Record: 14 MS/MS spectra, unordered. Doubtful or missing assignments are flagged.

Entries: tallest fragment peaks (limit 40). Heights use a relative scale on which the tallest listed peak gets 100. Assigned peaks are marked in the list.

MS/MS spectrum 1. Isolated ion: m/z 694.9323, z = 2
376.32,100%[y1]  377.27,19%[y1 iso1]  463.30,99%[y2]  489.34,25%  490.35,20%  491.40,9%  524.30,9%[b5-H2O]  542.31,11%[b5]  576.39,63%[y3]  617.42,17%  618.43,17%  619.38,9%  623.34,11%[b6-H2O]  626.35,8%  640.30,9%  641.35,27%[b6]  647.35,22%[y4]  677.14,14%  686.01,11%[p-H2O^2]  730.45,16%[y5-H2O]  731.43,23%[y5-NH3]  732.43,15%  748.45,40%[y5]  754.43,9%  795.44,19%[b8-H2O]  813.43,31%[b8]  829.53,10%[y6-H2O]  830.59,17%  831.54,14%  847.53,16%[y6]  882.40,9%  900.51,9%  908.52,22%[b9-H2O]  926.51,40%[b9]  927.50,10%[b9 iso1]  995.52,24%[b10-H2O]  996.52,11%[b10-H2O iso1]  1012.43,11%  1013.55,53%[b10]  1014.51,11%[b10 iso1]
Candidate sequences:
* VESLLVTAISK[+229.1629] | very strong, 99%
Formula: C60[13C]4H114N13[15N]O19; Error: +0.8 ppm; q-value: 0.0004; Species: Homo sapiens; Measured neutral mass: 1387.850 Da

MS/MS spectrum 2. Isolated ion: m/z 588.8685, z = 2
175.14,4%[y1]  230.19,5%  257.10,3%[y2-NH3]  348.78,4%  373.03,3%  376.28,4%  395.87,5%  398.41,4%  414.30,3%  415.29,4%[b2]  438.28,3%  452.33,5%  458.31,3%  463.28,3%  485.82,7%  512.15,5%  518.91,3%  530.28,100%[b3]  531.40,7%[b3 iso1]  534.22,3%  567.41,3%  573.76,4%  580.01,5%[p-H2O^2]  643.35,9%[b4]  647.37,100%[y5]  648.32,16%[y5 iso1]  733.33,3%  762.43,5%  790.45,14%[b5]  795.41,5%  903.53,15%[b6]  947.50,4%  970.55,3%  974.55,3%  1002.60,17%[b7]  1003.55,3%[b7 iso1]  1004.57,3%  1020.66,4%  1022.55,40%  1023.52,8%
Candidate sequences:
* K[+229.1629]GDIFLVR | strong, 90%
Formula: C52[13C]4H94N13[15N]O13; Error: -0.4 ppm; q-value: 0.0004; Species: Homo sapiens; Measured neutral mass: 1175.722 Da

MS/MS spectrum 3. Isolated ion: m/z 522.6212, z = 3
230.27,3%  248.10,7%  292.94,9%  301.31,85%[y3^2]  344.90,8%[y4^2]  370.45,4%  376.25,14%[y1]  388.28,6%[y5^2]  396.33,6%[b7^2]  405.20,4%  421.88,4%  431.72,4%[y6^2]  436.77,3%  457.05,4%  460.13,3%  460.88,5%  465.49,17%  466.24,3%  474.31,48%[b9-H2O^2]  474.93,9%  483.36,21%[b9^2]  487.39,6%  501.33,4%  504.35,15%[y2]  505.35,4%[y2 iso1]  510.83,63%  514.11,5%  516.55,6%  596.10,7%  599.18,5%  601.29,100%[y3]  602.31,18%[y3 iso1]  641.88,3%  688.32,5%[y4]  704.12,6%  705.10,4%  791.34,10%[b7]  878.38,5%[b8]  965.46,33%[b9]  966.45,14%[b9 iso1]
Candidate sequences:
* RYPSSISSSPQK[+229.1629] | very strong, 99%
Formula: C65[13C]4H113N18[15N]O22; Error: +0.4 ppm; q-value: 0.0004; Species: Homo sapiens; Measured neutral mass: 1564.842 Da

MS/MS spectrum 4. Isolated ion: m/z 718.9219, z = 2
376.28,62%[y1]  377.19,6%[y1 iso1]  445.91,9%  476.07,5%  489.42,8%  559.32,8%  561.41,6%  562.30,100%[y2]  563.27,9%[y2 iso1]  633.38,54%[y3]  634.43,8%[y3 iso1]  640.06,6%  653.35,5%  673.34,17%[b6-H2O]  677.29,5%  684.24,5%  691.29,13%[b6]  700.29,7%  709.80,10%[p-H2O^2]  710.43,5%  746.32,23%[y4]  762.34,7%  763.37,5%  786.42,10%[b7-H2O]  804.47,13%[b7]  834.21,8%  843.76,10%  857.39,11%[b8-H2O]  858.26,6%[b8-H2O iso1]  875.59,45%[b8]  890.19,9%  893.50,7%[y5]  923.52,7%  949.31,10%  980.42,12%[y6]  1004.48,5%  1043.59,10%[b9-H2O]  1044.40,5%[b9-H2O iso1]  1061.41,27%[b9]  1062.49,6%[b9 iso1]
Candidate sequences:
* ITLESFLAWK[+229.1629] | very strong, 99%
Formula: C67[13C]4H110N13[15N]O17; Error: +1.0 ppm; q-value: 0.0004; Species: Homo sapiens; Measured neutral mass: 1435.829 Da

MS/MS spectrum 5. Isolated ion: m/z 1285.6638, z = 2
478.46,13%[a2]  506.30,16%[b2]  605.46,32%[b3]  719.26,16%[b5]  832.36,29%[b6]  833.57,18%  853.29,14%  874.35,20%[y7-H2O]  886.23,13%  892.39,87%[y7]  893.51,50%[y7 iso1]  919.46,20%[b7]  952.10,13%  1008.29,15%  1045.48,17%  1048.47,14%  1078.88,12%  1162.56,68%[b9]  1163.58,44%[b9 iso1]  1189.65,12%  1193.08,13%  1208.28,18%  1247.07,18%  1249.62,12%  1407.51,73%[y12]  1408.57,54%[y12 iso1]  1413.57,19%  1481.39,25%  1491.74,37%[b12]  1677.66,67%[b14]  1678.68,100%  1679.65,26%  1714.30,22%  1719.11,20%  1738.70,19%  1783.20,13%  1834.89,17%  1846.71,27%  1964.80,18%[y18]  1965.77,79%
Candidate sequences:
* [+229.1629]-LYVGGLSQDISEADLQNQFSR isolated at M+1 | moderate, 80%
Measured neutral mass: 2569.313 Da (M+1 peak)

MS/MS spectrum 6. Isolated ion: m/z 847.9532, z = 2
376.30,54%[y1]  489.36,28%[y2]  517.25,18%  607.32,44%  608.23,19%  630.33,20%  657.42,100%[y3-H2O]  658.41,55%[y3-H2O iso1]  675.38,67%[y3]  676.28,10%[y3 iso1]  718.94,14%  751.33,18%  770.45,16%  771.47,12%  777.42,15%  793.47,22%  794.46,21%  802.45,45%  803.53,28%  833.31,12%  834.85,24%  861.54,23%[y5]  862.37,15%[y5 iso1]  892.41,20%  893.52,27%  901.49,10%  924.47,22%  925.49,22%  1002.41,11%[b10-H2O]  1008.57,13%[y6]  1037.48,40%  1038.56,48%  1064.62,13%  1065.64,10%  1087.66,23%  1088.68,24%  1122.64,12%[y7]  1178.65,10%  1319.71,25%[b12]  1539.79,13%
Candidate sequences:
* LDSADANFSVWIK[+229.1629] | very strong, 99%
Formula: C75[13C]4H120N17[15N]O23; Error: +2.4 ppm; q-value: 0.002; Species: Homo sapiens; Measured neutral mass: 1693.892 Da

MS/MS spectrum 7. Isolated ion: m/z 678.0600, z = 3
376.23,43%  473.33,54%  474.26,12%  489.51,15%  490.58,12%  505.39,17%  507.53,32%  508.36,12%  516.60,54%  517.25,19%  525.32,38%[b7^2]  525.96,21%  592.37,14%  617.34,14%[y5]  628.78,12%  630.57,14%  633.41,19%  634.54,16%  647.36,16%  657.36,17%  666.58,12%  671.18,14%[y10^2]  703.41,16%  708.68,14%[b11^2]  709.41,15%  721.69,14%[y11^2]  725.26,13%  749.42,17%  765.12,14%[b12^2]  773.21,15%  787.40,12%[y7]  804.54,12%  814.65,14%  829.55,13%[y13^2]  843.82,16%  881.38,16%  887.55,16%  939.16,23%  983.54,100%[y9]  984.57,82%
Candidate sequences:
* FLNDTTK[+229.1629]PVGLLLSER | very strong, 99%
Formula: C89[13C]4H155N22[15N]O27; Error: +0.7 ppm; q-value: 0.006; Species: Homo sapiens; Measured neutral mass: 2031.158 Da

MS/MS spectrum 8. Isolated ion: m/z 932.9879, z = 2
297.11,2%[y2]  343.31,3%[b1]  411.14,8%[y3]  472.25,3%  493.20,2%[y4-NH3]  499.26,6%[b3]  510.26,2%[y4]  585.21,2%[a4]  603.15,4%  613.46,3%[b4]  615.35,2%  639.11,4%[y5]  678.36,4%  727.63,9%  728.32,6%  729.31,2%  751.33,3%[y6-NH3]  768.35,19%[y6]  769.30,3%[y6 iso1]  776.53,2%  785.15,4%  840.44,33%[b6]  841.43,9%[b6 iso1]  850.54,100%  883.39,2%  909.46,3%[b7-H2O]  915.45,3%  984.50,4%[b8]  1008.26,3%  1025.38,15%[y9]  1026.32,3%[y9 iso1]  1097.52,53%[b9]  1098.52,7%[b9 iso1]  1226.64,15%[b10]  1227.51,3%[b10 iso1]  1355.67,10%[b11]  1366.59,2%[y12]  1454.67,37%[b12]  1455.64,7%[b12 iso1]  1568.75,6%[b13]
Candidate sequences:
* [+229.1629]-LGVNNISGIEEVNMF | very strong, 99%
Formula: C79[13C]4H134N19[15N]O26S; Error: +0.5 ppm; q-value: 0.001; Species: Homo sapiens; Measured neutral mass: 1863.961 Da

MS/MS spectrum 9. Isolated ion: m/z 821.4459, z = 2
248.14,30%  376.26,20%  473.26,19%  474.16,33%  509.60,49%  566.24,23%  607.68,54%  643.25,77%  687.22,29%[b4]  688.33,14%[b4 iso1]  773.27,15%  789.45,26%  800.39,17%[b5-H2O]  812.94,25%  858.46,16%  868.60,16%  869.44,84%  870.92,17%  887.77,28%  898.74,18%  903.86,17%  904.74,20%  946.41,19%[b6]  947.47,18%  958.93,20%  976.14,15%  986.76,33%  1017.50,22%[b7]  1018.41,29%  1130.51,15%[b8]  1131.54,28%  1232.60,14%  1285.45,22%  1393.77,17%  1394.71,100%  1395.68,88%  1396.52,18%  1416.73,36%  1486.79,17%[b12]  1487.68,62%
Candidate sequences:
* [+229.1629]-NTIEMQAITALAH | weak, 45%
Measured neutral mass: 1640.877 Da

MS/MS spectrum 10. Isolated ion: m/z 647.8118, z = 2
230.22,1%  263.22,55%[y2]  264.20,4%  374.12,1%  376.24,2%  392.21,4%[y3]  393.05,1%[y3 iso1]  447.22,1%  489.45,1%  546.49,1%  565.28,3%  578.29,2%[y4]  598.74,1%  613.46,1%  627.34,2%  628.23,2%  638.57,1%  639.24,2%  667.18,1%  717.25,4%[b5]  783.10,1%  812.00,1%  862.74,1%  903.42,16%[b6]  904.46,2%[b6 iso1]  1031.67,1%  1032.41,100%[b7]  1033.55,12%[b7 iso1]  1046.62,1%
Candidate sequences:
* [+229.1629]-AADETWEPF | moderate, 70%
Measured neutral mass: 1293.609 Da

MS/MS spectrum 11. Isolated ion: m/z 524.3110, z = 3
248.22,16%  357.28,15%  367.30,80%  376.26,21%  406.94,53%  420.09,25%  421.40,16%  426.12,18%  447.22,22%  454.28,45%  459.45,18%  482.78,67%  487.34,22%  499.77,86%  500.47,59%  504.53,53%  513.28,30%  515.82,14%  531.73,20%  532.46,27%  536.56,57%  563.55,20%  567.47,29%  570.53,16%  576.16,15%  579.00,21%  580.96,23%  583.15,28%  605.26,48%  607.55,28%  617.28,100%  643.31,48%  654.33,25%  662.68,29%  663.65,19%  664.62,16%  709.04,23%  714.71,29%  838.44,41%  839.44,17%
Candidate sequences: not identified
Measured neutral mass: 1569.911 Da

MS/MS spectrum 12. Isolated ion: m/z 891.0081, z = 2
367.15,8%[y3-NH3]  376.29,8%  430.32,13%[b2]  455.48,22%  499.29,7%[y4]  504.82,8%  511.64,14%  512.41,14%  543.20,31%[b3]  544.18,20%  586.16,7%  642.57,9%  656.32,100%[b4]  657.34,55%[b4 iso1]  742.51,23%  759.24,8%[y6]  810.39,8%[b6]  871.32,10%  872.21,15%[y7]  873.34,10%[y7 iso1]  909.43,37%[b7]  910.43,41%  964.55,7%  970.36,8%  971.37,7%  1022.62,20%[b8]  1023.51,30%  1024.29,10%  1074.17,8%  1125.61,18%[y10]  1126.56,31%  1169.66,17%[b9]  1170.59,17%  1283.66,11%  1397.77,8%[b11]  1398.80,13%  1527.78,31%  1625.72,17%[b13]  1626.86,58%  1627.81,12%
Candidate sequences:
* [+229.1629]-AEIIPGVLFIDEVH | very strong, 99%
Formula: C81[13C]4H134N17[15N]O23; Error: +2.4 ppm; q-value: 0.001; Species: Homo sapiens; Measured neutral mass: 1780.002 Da

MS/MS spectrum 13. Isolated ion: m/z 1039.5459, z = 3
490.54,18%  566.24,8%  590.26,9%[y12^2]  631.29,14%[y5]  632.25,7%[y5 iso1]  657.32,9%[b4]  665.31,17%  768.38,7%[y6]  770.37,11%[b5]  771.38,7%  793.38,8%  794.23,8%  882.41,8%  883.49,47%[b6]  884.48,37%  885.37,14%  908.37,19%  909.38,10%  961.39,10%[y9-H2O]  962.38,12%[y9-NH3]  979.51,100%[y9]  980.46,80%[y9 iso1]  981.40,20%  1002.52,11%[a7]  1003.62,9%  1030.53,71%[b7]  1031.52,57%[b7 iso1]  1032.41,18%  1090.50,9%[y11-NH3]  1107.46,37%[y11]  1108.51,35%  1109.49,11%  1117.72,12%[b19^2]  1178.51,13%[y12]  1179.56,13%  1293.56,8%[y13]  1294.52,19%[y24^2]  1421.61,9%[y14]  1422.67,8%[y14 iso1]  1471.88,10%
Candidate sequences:
* [+229.1629]-IGQELLFPPQENVQDAGAPGGHTQNLR isolated at M+1 | very strong, 98%
Formula: C133[13C]4H216N39[15N]O43; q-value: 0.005; Species: Homo sapiens; Measured neutral mass: 3115.616 Da (M+1 peak)

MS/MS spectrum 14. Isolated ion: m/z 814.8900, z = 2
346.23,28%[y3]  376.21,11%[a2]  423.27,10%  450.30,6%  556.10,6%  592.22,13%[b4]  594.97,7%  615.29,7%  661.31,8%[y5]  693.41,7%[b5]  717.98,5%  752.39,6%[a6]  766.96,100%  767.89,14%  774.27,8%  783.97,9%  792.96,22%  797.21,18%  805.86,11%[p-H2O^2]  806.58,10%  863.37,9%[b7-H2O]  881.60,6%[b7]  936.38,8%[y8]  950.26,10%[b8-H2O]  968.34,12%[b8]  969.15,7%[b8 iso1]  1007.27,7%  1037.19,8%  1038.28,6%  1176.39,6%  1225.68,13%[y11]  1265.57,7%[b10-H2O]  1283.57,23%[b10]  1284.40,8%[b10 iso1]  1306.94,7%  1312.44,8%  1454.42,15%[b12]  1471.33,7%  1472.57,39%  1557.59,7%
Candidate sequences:
* [+229.1629]-SSSTTSTSWEGNR | very strong, 99%
Formula: C63[13C]4H106N19[15N]O27; Error: +0.8 ppm; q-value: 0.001; Species: Homo sapiens; Measured neutral mass: 1627.765 Da

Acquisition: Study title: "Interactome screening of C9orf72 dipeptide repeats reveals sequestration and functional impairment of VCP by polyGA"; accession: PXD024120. The sample was prepared from Homo sapiens. Sample details: strain: HEK293T; material: cells; extract: streptavidin pull-down of biotinylated proteins; mixed conditions: BioID2 alone, BioID2-polyGP, -polyGA, -polyPA, -polyGR, -polyPR, pools. The enzyme used for digestion was trypsin. The instrument in this experiment was Orbitrap Fusion Lumos; ions were fragmented by CID. Fragments were measured at unit resolution, so match them within 0.5 m/z.